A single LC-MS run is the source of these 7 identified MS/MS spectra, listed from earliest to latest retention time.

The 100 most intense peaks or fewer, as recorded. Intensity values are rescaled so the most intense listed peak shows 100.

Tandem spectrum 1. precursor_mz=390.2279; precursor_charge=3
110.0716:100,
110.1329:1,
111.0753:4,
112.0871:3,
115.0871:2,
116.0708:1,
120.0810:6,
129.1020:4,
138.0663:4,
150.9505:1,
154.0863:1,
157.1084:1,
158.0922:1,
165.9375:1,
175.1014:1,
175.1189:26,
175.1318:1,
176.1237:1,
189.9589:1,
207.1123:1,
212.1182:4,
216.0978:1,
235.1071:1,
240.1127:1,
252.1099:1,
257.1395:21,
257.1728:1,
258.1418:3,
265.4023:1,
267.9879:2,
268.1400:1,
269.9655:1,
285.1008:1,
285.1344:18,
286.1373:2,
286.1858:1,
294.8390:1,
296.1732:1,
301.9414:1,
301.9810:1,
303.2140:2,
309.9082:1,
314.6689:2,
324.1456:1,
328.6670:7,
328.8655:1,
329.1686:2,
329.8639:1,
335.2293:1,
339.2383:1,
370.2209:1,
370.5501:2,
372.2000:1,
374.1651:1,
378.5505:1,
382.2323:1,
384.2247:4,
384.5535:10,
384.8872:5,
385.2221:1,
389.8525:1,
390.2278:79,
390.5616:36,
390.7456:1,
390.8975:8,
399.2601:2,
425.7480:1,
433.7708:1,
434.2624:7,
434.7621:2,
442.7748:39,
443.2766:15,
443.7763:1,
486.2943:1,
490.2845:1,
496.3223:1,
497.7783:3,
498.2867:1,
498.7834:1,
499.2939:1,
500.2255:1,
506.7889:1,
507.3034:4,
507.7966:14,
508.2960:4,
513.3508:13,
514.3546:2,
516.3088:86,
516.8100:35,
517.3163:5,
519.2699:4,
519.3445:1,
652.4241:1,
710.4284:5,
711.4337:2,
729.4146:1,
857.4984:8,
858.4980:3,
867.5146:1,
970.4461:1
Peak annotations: 175.1189 is y1, 303.2140 is y2, 513.3508 is y4, 335.2293 is y5++, 399.2601 is y6++, 442.7748 is y7++, 516.3088 is y8++, 285.1344 is b2, 500.2255 is b4, 328.6670 is b5++, 497.7783 is b8++, 157.1084 is y1-H2O, 158.0922 is y1-NH3, 286.1858 is y2-NH3, 496.3223 is y4-NH3, 652.4241 is y5-NH3, 867.5146 is y7-NH3, 433.7708 is y7-H2O++, 434.2624 is y7-NH3++, 507.3034 is y8-H2O++, 507.7966 is y8-NH3++, 257.1395 is a2, 384.2247 is prec-H2O+++, 384.5535 is prec-NH3+++, 390.2278 is prec+++, 207.1123 is FS-CO internal, 216.0978 is SQ internal, 235.1071 is FS internal, 339.2383 is PIK internal, 372.2000 is SQR internal, 519.2699 is FSQR internal, 110.0716 is immonium H, 112.0871 is immonium R-NH3, 120.0810 is immonium F, 111.0753 is immonium H isotope, 176.1237 is y1 isotope, 258.1418 is a2 isotope, 286.1373 is b2 isotope, 329.1686 is b5++ isotope, 384.8872 is prec-NH3+++ isotope, 385.2221 is prec-NH3+++ 2nd isotope, 390.5616 is prec+++ isotope, 390.8975 is prec+++ 2nd isotope, 434.7621 is y7-NH3++ isotope, 443.2766 is y7++ isotope, 443.7763 is y7++ 2nd isotope, 508.2960 is y8-NH3++ isotope, 514.3546 is y4 isotope, 516.8100 is y8++ isotope, 517.3163 is y8++ 2nd isotope
Best candidate: HFSQRPIKR
Assignment confidence: almost certain, 99%
Intensity explained: 90%; Observed mass: 1167.662 Da

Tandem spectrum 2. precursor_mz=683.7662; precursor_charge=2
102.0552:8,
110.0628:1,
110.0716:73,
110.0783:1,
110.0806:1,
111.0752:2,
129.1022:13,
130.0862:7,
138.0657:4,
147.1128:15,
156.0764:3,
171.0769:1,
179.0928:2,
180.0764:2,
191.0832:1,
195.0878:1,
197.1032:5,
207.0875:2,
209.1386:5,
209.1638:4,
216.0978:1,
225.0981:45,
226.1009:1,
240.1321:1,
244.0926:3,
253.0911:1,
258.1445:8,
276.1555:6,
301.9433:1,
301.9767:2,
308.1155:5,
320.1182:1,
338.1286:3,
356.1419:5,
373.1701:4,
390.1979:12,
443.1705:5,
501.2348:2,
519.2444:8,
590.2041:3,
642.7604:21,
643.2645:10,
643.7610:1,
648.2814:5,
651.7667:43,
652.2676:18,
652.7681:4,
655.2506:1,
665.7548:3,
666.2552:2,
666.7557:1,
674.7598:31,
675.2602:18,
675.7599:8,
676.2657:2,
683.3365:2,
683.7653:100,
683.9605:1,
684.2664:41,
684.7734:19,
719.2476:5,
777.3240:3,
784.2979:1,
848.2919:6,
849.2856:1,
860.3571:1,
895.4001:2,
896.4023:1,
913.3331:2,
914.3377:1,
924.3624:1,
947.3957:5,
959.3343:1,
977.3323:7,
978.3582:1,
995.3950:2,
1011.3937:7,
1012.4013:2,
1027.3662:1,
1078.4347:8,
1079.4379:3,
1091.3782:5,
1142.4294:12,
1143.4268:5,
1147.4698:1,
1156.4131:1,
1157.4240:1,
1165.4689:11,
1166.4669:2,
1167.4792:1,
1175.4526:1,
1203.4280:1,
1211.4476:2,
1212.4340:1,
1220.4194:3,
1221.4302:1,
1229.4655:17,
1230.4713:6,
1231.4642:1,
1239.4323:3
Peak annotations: 147.1128 is y1, 276.1555 is y2, 390.1979 is y3, 519.2444 is y4, 648.2814 is y5, 777.3240 is y6, 924.3624 is y7, 1011.3937 is y8, 1142.4294 is y9, 1229.4655 is y10, 225.0981 is b2, 356.1419 is b3, 443.1705 is b4, 590.2041 is b5, 719.2476 is b6, 848.2919 is b7, 977.3323 is b8, 1091.3782 is b9, 1220.4194 is b10, 129.1022 is y1-H2O, 130.0862 is y1-NH3, 258.1445 is y2-H2O, 373.1701 is y3-NH3, 501.2348 is y4-H2O, 860.3571 is y7-CH4SO, 947.3957 is y8-CH4SO, 1078.4347 is y9-CH4SO, 1165.4689 is y10-CH4SO, 1211.4476 is y10-H2O, 1212.4340 is y10-NH3, 207.0875 is b2-H2O, 338.1286 is b3-H2O, 655.2506 is b6-CH4SO, 784.2979 is b7-CH4SO, 913.3331 is b8-CH4SO, 1156.4131 is b10-CH4SO, 197.1032 is a2, 651.7667 is prec-CH4SO++, 674.7598 is prec-H2O++, 683.7653 is prec++, 216.0978 is EN-CO internal, 244.0926 is EN internal, 102.0552 is immonium E, 110.0716 is immonium H, 111.0752 is immonium H isotope, 226.1009 is b2 isotope, 652.2676 is prec-CH4SO++ isotope, 652.7681 is prec-CH4SO++ 2nd isotope, 675.2602 is prec-H2O++ isotope, 675.7599 is prec-H2O++ 2nd isotope, 676.2657 is prec-H2O++ 3rd isotope, 684.2664 is prec++ isotope, 684.7734 is prec++ 2nd isotope, 914.3377 is b8-CH4SO isotope, 1012.4013 is y8 isotope, 1079.4379 is y9-CH4SO isotope, 1143.4268 is y9 isotope, 1157.4240 is b10-CH4SO isotope, 1166.4669 is y10-CH4SO isotope, 1167.4792 is y10-CH4SO 2nd isotope, 1221.4302 is b10 isotope, 1230.4713 is y10 isotope, 1231.4642 is y10 2nd isotope
Best candidate: HSMSM(+15.99)EEENEK
Assignment confidence: almost certain, 99%
Intensity explained: 87%; Observed mass: 1365.518 Da

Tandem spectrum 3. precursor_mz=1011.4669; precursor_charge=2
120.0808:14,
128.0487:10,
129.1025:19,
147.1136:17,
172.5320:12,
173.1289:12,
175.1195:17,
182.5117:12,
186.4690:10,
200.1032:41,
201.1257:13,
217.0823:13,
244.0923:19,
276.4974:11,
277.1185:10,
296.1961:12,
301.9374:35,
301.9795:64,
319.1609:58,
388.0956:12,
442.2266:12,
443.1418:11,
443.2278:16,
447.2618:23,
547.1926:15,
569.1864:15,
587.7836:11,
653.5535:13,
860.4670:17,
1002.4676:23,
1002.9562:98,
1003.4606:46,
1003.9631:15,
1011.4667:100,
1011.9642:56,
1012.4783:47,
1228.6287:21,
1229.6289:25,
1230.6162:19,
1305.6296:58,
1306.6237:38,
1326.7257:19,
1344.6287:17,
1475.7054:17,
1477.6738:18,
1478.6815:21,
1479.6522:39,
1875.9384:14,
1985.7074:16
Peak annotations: 147.1136 is y1, 319.1609 is y3, 447.2618 is y4, 860.4670 is y7, 1305.6296 is y11, 1475.7054 is y13, 244.0923 is b2, 547.1926 is b5, 129.1025 is y1-H2O, 1230.6162 is y10-H2O, 443.1418 is b4-NH3, 1002.4676 is prec-H2O++, 1002.9562 is prec-NH3++, 1011.4667 is prec++, 1003.4606 is prec-NH3++ isotope, 1003.9631 is prec-NH3++ 2nd isotope, 1011.9642 is prec++ isotope, 1306.6237 is y11 isotope
Best candidate: QDSESGIGSWDWNLKGDK
Assignment confidence: highly likely, 90%
Intensity explained: 52%; Observed mass: 2020.919 Da

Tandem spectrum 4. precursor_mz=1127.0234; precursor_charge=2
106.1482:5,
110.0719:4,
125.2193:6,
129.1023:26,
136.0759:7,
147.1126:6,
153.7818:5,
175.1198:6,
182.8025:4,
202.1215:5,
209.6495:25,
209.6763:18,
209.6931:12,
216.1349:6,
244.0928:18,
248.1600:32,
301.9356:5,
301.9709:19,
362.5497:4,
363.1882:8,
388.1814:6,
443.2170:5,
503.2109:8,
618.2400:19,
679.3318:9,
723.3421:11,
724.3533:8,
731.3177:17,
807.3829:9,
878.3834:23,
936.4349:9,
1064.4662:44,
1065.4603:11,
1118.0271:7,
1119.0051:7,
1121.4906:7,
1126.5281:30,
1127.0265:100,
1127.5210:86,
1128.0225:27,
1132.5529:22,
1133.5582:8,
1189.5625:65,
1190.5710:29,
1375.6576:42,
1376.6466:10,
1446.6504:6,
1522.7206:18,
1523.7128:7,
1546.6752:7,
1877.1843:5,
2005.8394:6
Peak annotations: 147.1126 is y1, 248.1600 is y2, 363.1882 is y3, 679.3318 is y6, 807.3829 is y7, 936.4349 is y8, 1132.5529 is y10, 1189.5625 is y11, 1375.6576 is y12, 1522.7206 is y13, 216.1349 is b2, 388.1814 is b4, 503.2109 is b5, 618.2400 is b6, 731.3177 is b7, 878.3834 is b8, 1064.4662 is b9, 1121.4906 is b10, 1446.6504 is b13, 2005.8394 is b18, 129.1023 is y1-H2O, 1118.0271 is prec-H2O++, 244.0928 is QD internal, 1065.4603 is b9 isotope, 1133.5582 is y10 isotope, 1190.5710 is y11 isotope, 1523.7128 is y13 isotope
Best candidate: SKGDDDLFWGPVEQSTQDTK
Assignment confidence: almost certain, 99%
Intensity explained: 53%; Observed mass: 2252.032 Da

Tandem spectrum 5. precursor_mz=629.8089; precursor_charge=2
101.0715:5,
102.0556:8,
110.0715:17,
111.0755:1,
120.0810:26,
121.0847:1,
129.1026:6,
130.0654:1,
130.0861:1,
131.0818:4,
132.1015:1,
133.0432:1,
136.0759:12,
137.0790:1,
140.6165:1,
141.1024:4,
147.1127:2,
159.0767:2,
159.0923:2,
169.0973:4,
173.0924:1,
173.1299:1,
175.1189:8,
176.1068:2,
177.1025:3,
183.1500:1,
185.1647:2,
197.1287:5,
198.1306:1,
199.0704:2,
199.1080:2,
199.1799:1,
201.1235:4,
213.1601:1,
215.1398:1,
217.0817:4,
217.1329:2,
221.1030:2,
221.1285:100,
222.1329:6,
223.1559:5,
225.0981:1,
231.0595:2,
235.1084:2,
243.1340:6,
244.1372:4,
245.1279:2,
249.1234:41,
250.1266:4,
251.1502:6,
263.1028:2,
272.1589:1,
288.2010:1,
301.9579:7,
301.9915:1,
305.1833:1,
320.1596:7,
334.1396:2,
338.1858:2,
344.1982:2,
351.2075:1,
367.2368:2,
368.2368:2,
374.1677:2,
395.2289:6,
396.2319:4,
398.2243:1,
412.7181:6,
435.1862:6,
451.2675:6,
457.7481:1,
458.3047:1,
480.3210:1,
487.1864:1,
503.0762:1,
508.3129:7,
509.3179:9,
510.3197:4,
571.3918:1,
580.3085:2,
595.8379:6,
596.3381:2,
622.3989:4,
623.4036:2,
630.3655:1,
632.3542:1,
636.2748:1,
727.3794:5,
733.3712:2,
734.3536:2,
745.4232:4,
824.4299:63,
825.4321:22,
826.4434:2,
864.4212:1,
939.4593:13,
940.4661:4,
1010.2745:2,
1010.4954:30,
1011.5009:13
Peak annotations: 175.1189 is y1, 338.1858 is y2, 451.2675 is y3, 580.3085 is y4, 727.3794 is y5, 824.4299 is y6, 412.7181 is y6++, 939.4593 is y7, 1010.4954 is y8, 249.1234 is b2, 320.1596 is b3, 435.1862 is b4, 221.1285 is a2, 215.1398 is EI-CO internal, 217.1329 is PF-CO internal, 243.1340 is EI internal, 245.1279 is PF internal, 334.1396 is FAD internal, 102.0556 is immonium E, 120.0810 is immonium F, 136.0759 is immonium Y, 121.0847 is immonium F isotope, 137.0790 is immonium Y isotope, 222.1329 is a2 isotope, 250.1266 is b2 isotope, 825.4321 is y6 isotope, 940.4661 is y7 isotope, 1011.5009 is y8 isotope
Best candidate: TFADPFEIYR
Assignment confidence: almost certain, 99%
Intensity explained: 67%; Observed mass: 1257.603 Da

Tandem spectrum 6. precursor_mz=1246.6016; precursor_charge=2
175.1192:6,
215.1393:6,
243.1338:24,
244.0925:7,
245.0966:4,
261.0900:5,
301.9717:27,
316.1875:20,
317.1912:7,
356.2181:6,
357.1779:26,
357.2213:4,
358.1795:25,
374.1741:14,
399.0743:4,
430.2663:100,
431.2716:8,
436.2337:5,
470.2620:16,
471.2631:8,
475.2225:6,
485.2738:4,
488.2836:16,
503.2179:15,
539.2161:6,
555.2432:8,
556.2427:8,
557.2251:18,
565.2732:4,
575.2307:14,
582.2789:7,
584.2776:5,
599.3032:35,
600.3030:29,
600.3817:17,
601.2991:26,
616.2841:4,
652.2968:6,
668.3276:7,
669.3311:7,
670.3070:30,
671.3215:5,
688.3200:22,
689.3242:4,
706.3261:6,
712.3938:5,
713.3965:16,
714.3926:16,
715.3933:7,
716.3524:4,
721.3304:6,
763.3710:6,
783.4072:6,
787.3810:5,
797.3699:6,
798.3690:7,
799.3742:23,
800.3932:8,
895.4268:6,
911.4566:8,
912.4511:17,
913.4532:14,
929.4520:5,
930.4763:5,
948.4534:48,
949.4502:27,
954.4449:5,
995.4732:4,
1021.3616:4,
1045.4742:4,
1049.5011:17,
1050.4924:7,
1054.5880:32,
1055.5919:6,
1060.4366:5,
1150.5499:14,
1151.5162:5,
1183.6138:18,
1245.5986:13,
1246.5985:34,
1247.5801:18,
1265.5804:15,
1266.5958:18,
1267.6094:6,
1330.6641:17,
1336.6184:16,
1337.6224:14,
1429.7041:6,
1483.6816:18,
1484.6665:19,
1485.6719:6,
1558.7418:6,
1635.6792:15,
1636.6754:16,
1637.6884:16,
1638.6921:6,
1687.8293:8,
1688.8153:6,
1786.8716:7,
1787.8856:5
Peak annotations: 430.2663 is y4, 600.3817 is y6, 1054.5880 is y10, 1183.6138 is y11, 1330.6641 is y12, 1429.7041 is y13, 1558.7418 is y14, 1687.8293 is y15, 1786.8716 is y16, 706.3261 is b7, 316.1875 is y3-NH3, 575.2307 is b6-H2O, 688.3200 is b7-H2O, 787.3810 is b8-H2O, 1045.4742 is b10-H2O, 1246.5985 is prec++, 317.1912 is y3-NH3 isotope, 431.2716 is y4 isotope, 689.3242 is b7-H2O isotope, 1055.5919 is y10 isotope, 1787.8856 is y16 isotope
Best candidate: DSTSTTIVEEVM(+15.99)EPDEIGLPSVK
Assignment confidence: highly likely, 90%
Intensity explained: 27%; Observed mass: 2491.189 Da

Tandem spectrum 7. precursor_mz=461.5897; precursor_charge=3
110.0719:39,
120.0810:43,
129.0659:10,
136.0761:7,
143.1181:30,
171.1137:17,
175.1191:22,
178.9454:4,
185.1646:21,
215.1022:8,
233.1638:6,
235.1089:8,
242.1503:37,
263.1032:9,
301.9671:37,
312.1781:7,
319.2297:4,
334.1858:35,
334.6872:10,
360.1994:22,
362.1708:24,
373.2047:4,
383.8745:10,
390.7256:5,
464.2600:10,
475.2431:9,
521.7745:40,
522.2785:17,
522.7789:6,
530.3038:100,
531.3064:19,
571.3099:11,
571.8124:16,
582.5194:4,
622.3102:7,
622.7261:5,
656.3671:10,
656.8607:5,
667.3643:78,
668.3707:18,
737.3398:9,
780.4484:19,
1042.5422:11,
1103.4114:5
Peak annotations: 175.1191 is y1, 360.1994 is y3, 530.3038 is y5, 667.3643 is y6, 334.1858 is y6++, 780.4484 is y7, 390.7256 is y7++, 464.2600 is y8++, 1042.5422 is y9, 521.7745 is y9++, 571.3099 is y10++, 656.3671 is y12++, 129.0659 is b2, 242.1503 is b3, 143.1181 is GL-CO internal, 171.1137 is GL internal, 215.1022 is VD internal, 235.1089 is DF-CO internal, 263.1032 is DF internal, 362.1708 is VDF internal, 110.0719 is immonium H, 120.0810 is immonium F, 334.6872 is y6++ isotope, 522.2785 is y9++ isotope, 522.7789 is y9++ 2nd isotope, 531.3064 is y5 isotope, 668.3707 is y6 isotope
Best candidate: AGLVDFLHGLGQR
Assignment confidence: almost certain, 99%
Intensity explained: 80%; Observed mass: 1381.747 Da

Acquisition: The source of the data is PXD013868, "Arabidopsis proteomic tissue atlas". Sample organism: Arabidopsis thaliana. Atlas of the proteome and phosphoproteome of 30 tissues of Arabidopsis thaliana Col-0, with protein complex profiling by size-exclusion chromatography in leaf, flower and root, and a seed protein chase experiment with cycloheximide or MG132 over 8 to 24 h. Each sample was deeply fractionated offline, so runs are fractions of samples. Sample details: strain: Columbia-0; genotype: wild type. Protease for the digest: trypsin. Fragment spectra were generated by HCD and measured on Q Exactive HF.